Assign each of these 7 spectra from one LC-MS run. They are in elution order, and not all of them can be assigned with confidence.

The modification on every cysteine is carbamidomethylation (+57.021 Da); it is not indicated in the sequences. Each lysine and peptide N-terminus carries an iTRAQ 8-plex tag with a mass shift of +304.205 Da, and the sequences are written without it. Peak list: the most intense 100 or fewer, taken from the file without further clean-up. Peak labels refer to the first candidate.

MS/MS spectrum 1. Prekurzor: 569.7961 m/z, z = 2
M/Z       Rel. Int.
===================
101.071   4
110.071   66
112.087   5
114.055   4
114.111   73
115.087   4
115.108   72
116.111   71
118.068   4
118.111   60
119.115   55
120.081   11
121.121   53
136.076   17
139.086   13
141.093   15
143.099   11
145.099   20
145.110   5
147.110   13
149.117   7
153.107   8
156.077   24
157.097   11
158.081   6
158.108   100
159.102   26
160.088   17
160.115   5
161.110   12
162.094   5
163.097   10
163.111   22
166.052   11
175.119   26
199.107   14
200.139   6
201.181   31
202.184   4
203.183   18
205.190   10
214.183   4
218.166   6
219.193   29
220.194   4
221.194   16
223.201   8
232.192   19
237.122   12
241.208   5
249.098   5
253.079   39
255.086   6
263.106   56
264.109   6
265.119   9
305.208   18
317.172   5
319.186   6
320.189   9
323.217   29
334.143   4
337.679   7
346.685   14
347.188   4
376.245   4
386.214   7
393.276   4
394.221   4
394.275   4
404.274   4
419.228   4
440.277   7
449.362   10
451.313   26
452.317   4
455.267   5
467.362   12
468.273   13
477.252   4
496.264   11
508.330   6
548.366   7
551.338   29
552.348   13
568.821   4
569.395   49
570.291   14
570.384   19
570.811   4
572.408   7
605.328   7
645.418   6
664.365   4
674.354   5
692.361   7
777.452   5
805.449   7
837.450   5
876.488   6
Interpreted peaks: imm(H) (110.07), reporter ion (114.11), reporter ion (115.11), reporter ion (116.11), reporter ion (118.11), reporter ion (119.12), reporter ion (121.12), imm(Y) (136.08), y1 (166.05), y2-CH4SO (199.11), y2 (263.11), y2 isotope (264.11), y3 (334.14), b4-H2O++ (394.22), a1 (440.28), b1 (468.27), b2 (605.33), a3 (664.37), b3-H2O (674.35), b3 (692.36), a4 (777.45), b4 (805.45), b5 (876.49)
Candidate sequences:
#1 YHSLAPM[Oxidation], 70%

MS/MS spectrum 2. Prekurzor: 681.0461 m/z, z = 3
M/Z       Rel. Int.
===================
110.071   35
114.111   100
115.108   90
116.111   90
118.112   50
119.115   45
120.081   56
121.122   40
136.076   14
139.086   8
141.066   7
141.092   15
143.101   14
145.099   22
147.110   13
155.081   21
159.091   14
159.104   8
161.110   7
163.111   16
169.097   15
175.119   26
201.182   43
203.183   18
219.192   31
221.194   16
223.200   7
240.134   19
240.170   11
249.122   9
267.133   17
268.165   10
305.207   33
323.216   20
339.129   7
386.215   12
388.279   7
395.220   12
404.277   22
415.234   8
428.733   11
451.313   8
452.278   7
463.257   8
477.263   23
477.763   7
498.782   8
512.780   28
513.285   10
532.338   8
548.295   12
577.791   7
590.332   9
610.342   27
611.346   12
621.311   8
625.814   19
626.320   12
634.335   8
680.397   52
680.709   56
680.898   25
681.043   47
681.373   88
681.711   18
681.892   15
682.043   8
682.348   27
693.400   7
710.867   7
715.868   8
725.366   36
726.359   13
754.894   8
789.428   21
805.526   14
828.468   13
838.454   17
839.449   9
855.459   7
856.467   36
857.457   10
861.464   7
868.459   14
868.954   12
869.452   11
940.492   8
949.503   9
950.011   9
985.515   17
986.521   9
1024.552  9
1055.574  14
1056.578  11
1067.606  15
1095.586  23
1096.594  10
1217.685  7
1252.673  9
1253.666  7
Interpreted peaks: reporter ion (114.11), reporter ion (115.11), reporter ion (116.11), reporter ion (118.11), reporter ion (119.12), reporter ion (121.12), imm(W) (159.09), y1 (175.12), b1 (404.28), b2 (532.34), y7++ (590.33), parent+++ (680.71), parent+++ isotope (681.04), parent+++ 2nd isotope (681.37), parent+++ 3rd isotope (681.71), y9-NH3++ (710.87), y10++ (754.89), y4 (805.53), b5 (861.46)
Candidate sequences:
#1 VQAEEMGWPTKR isolated at M+1, 70%

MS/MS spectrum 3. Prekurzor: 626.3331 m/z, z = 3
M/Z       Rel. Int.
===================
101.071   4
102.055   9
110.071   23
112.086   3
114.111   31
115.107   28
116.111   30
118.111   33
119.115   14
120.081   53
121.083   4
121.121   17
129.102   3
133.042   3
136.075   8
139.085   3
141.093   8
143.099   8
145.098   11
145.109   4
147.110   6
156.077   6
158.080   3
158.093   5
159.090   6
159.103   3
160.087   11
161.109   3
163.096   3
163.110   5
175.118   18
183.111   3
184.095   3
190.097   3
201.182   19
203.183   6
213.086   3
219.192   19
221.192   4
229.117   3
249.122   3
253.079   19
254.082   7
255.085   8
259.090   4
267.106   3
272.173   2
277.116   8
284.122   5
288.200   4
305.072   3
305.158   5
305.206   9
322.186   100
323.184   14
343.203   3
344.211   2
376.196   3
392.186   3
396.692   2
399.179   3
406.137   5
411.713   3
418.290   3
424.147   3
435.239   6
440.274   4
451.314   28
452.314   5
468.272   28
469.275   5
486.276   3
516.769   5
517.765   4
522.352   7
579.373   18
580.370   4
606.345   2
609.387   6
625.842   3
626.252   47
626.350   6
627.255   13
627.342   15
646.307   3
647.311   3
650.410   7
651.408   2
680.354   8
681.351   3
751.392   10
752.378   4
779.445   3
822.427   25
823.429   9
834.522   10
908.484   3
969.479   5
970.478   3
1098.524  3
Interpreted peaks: imm(E) (102.06), reporter ion (114.11), reporter ion (115.11), reporter ion (116.11), reporter ion (118.11), reporter ion (119.12), reporter ion (121.12), imm(Y) (136.08), internal PN[Deamidated]A (284.12), a1 (440.27), y1 (451.31), y1 isotope (452.31), b1 (468.27), b1 isotope (469.28), y2 (522.35), y3 (579.37), y4 (650.41), y4 isotope (651.41), b3 (680.35), b4 (751.39), y5 (779.45), b5 (822.43), b5 isotope (823.43), y6 (908.48), b6 (969.48), b6 isotope (970.48), b7 (1098.52)
Candidate sequences:
#1 YPN[Deamidated]AAFEEAGAK, 95%

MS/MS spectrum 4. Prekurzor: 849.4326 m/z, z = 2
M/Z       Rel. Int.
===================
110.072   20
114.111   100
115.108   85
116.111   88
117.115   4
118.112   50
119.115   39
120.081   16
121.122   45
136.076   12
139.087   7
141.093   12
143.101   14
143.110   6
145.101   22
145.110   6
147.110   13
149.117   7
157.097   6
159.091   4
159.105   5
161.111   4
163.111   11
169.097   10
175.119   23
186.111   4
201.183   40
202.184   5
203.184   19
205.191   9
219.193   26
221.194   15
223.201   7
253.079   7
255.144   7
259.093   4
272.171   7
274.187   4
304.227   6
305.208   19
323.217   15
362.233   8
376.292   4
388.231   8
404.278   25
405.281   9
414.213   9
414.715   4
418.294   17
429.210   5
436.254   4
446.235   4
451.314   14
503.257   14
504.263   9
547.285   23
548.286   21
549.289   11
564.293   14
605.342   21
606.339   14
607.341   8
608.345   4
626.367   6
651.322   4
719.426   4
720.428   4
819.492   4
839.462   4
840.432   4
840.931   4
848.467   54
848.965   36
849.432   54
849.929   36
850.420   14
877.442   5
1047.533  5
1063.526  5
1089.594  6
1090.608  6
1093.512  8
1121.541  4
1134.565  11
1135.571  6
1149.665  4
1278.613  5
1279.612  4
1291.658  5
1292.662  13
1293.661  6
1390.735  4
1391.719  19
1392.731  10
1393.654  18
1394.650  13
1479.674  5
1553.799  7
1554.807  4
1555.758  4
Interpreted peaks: reporter ion (114.11), reporter ion (115.11), reporter ion (116.11), reporter ion (117.12), reporter ion (118.11), reporter ion (119.12), reporter ion (121.12), y1 (175.12), y2-NH3 (255.14), y2 (272.17), b1 (362.23), b3 (564.29), y5 (605.34), y5 isotope (606.34), y5 2nd isotope (607.34), y5 3rd isotope (608.35), b4 (651.32), parent-H2O++ (840.43), parent-H2O++ isotope (840.93), parent++ (849.43), parent++ isotope (849.93), y9 (1047.53), b8 (1093.51), y10 (1134.57), y10 isotope (1135.57)
Candidate sequences:
#1 GSDSPMVDVFSPR, 99%

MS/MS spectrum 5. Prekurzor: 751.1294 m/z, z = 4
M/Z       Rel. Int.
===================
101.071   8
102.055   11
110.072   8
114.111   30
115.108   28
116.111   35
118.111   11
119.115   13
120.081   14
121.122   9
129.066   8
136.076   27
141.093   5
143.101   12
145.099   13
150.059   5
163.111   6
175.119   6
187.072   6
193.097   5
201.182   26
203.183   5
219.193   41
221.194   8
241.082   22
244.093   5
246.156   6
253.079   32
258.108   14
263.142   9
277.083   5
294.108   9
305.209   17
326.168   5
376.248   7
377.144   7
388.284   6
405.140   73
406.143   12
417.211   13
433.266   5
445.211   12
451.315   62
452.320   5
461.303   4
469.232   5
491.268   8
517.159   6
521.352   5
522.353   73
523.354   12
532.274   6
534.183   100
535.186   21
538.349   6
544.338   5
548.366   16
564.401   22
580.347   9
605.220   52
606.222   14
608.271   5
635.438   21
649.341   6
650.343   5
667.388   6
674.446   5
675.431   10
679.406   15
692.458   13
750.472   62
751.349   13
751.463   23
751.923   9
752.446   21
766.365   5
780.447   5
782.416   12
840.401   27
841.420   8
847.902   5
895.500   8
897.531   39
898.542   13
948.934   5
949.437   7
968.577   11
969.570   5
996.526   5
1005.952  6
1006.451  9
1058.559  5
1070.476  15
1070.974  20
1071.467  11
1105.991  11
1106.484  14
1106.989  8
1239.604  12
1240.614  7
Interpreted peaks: imm(Q) (101.07), imm(E) (102.06), imm(H) (110.07), reporter ion (114.11), reporter ion (115.11), reporter ion (116.11), reporter ion (118.11), reporter ion (119.12), reporter ion (121.12), imm(Y) (136.08), b1 (376.25), b2 (491.27), y2 (564.40), y3-H2O (674.45), y3-NH3 (675.43), y3 (692.46), b12++ (766.37), b5 (840.40), b13++ (847.90), b15++ (948.93), b15++ isotope (949.44), b17++ (1005.95), b17++ isotope (1006.45), b18++ (1070.48), b18++ isotope (1070.97), b18++ 2nd isotope (1071.47), b19++ (1105.99), b19++ isotope (1106.48), b19++ 2nd isotope (1106.99)
Candidate sequences:
#1 ADSFDPAADLSHYSDGGEAVQKL, 90%

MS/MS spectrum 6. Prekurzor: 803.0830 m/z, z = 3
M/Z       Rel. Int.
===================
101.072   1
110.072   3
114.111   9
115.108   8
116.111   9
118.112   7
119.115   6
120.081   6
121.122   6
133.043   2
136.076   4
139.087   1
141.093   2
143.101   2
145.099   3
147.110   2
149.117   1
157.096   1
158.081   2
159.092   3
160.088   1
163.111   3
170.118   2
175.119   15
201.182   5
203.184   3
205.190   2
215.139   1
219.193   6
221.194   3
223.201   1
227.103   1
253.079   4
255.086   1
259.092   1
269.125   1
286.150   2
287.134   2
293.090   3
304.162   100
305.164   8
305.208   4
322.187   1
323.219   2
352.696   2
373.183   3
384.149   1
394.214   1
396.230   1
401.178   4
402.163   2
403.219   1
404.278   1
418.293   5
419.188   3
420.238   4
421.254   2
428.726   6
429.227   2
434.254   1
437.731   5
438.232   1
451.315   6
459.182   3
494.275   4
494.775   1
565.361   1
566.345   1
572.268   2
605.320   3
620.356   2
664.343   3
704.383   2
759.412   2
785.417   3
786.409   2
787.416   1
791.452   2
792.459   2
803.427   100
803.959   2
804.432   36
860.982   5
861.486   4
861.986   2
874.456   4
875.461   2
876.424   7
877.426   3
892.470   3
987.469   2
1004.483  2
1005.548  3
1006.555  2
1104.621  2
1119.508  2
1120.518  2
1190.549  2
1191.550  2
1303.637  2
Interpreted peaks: imm(Q) (101.07), reporter ion (114.11), reporter ion (115.11), reporter ion (116.11), reporter ion (118.11), reporter ion (119.12), reporter ion (121.12), y1 (175.12), y2 (322.19), b1 (420.24), y3 (421.25), b3 (605.32), y5 (664.34), b4 (704.38), b6-H2O (874.46), b6-H2O isotope (875.46), y7 (876.42), y7 isotope (877.43), b6 (892.47), y8 (1004.48), b7 (1005.55), b7 isotope (1006.56), b8 (1104.62), y9 (1119.51), y9 isotope (1120.52), y10 (1190.55), y10 isotope (1191.55), y11 (1303.64)
Candidate sequences:
#1 N[Deamidated]GQVTSLVLADQPDQDVFR, 98%

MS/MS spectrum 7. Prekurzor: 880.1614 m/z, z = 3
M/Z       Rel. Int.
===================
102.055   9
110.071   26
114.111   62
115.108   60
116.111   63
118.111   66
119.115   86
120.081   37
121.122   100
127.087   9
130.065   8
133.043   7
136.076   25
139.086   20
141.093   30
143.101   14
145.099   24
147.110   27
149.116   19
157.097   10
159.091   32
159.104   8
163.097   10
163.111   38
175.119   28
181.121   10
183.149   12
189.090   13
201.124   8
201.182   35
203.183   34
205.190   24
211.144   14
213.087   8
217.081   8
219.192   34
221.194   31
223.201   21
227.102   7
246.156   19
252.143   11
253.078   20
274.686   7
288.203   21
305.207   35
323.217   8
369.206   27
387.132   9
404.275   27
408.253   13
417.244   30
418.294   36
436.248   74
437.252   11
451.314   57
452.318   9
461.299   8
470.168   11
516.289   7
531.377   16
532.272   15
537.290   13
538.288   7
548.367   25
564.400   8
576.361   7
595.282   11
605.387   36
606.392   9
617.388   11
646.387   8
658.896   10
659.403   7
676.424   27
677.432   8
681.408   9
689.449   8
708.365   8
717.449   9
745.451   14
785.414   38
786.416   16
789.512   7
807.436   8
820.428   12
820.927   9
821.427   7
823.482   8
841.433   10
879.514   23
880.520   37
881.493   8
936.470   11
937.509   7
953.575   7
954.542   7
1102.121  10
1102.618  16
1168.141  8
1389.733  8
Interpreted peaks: imm(E) (102.06), reporter ion (114.11), reporter ion (115.11), reporter ion (116.11), reporter ion (118.11), reporter ion (119.12), reporter ion (121.12), y1 (175.12), y2 (288.20), a1 (408.25), y3 (417.24), b1 (436.25), b1 isotope (437.25), y4 (532.27), b3 (646.39), y9++ (658.90), y9++ isotope (659.40), b4 (745.45), y7 (785.41), y7 isotope (786.42), y17++ (1102.12), b15-H2O++ (1102.62)
Candidate sequences:
#1 MPIVSEVFDVKPGVN[Deamidated]EIR, 99%

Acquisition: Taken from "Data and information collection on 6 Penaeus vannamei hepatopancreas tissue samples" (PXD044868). The sample was prepared from Penaeus vannamei. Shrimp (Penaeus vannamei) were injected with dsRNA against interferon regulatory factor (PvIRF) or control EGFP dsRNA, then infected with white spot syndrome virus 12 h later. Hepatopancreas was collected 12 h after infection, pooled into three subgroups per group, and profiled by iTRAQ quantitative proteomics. Recorded for this sample: material: hepatopancreas; treatment: white spot syndrome virus infection; time: 12 h post infection. The proteins had been digested by trypsin. Mass spectrometer used: Q Exactive HF.